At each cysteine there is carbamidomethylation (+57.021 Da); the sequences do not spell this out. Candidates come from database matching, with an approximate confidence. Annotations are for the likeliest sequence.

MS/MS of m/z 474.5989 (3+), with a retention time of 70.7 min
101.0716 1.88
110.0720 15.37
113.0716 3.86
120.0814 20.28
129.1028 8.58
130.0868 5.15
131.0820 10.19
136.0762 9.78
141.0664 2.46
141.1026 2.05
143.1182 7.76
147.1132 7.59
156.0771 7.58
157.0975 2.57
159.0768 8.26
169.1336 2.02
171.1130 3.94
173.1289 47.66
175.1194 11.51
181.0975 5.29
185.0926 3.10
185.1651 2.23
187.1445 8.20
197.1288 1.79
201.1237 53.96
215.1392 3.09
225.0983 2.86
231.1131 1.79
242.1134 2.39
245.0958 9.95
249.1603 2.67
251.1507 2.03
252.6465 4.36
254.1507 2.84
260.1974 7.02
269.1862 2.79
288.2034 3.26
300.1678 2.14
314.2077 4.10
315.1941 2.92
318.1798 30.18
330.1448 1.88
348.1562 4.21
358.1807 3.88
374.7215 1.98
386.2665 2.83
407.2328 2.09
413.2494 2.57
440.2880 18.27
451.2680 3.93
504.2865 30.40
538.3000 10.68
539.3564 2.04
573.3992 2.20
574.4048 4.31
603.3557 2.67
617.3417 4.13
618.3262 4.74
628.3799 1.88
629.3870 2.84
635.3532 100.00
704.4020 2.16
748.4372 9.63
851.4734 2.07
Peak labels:
| m/z | ion |
|---|---|
| 147.1132 | y(1) |
| 260.1974 | y(2) |
| 407.2328 | y(3) |
| 504.2865 | y(4) |
| 252.6465 | y(4)++ |
| 603.3557 | y(5) |
| 704.4020 | y(6) |
| 851.4734 | y(7) |
| 159.0768 | b(2) |
| 129.1028 | y(1)-H2O |
| 130.0868 | y(1)-NH3 |
| 440.2880 | y(4)-CH4SO |
| 539.3564 | y(5)-CH4SO |
| 538.3000 | y(8)-H2O++ |
| 141.0664 | b(2)-H2O |
| 254.1507 | b(3)-H2O |
| 131.0820 | a(2) |
| 358.1807 | int PM[Oxidation]L |
| 413.2494 | int LGK[GG] |
| 120.0814 | imm F |
Peptide: GTLGK[GG]FTVPM[Oxidation]LK
Match confidence: 0.99
Theoretical neutral mass: 1420.7748 Da; Precursor error: +0.0 ppm; Explained intensity: 27%; Bonds covered: 8 of 11; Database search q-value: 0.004; Protein match: X-ray repair cross-complementing protein 6 (XRCC6, P12956)

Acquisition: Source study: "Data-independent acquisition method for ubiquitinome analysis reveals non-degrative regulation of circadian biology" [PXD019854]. Sample source (organism): Homo sapiens. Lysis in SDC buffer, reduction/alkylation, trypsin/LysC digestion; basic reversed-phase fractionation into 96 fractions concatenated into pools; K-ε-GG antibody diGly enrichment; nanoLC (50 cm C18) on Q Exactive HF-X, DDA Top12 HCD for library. Experimental condition: strain: U2OS; material: cells; treatment: MG132 (proteasome inhibitor); dose: 10 µM; time: 4 h; medium: DMEM with 10% fetal bovine serum; extract: diGly (K-ε-GG) antibody enrichment; fraction: pool P1. Peptides were produced with trypsin as the protease. Note that fragmentation was by HCD.